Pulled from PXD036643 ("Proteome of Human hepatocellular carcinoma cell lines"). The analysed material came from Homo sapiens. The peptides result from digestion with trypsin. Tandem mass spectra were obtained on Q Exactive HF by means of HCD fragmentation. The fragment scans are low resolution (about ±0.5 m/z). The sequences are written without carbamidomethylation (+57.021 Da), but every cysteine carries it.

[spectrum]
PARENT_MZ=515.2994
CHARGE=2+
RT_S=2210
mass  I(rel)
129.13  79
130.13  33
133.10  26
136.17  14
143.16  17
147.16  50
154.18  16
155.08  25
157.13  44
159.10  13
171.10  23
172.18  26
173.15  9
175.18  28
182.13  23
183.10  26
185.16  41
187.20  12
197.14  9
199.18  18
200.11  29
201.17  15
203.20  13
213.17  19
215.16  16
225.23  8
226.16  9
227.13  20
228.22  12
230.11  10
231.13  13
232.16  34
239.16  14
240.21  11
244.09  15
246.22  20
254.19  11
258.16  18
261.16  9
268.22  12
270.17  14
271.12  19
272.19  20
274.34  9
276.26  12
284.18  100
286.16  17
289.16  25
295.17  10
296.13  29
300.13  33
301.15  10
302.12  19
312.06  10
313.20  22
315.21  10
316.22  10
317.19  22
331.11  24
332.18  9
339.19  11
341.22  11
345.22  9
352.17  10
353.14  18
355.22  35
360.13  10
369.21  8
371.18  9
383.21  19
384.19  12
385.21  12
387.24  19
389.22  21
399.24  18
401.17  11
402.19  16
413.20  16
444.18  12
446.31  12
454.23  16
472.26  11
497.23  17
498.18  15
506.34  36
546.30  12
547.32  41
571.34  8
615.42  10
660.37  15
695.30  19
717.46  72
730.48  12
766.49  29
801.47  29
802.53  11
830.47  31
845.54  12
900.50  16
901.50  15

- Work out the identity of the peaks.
  147.16 y1
246.22 y2
317.19 y3
446.31 y4
547.32 y5
660.37 y6
717.46 y7
830.47 y8
901.50 y9
200.11 b2
313.20 b3
129.13 y1-H2O
182.13 b2-H2O
183.10 b2-NH3
295.17 b3-H2O
296.13 b3-NH3
352.17 b4-H2O
353.14 b4-NH3
172.18 a2
506.34 precursor-H2O++

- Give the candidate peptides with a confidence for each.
    QALGLTEAVK, very strong